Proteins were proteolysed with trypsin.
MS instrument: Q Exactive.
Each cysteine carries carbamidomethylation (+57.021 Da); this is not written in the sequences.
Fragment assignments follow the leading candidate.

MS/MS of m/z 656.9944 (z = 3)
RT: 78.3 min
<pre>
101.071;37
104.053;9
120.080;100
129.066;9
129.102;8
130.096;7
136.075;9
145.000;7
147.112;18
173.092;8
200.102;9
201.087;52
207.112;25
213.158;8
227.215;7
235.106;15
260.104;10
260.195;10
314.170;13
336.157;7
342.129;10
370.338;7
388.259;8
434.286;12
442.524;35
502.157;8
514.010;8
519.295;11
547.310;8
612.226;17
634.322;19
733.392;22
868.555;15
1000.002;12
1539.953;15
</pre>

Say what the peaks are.
147.112,y1
260.195,y2
388.259,y3
519.295,y4
634.322,y5
733.392,y6
235.106,b2
612.226,b5
129.102,y1-H2O
207.112,a2
200.102,internal-QA
213.158,internal-IV
260.104,internal-MQ
101.071,imm(Q)
104.053,imm(M)
120.080,imm(F)

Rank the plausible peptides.
FSFDDIQAQAIVDMQLK - 0.99

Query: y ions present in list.
y1, y2, y3, y4, y5 and y6.

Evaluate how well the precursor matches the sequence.
The m/z should be 656.9960 in theory, so the error is -2.5 ppm.

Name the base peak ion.
Ion: imm(F). m/z: 120.080. Corresponds to the immonium ion of phenylalanine.

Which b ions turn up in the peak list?
b2 and b5.